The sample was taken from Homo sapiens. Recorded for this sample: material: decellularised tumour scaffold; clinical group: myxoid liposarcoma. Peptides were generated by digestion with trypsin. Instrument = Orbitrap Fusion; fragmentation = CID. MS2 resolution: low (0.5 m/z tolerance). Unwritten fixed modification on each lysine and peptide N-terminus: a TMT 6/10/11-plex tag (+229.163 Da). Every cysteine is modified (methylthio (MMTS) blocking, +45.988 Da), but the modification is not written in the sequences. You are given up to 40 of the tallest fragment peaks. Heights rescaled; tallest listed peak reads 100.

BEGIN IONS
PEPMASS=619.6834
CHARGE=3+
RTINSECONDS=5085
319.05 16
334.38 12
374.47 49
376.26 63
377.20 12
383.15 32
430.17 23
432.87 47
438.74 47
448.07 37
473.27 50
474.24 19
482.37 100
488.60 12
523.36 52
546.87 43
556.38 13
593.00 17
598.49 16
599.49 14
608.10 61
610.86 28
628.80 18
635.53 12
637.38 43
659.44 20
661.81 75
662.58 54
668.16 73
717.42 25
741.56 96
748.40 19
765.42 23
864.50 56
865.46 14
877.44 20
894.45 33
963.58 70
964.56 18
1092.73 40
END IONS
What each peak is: y1 +K at 376.26; y2 +M(ox) at 523.36; y3 +N at 637.38; y4 +Q at 765.42; y5 +E at 894.45; y5^2+ at 448.07; b4 at 717.42; b5 +F at 864.50; b5^2+ at 432.87; b6 +V at 963.58; b6^2+ at 482.37; b7 +E at 1092.73; b7^2+ at 546.87; b8^2+ +Q at 610.86; b9^2+ +N at 668.16; b10^2+ +M(ox) at 741.56; y4-NH3 at 748.40; y5-NH3 at 877.44; b6-H2O^2+ at 473.27; y1 M+1 at 377.20; b5 M+1 at 865.46; b6 M+1 at 964.56
Candidate sequences:
- LLFNFVEQNM(ox)K, confident, 99%
Precursor error: +0.6 ppm; Intensity explained: 65%; Cleavages seen: 7 of 10; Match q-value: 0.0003; Order not shown by the fragments: L1-N4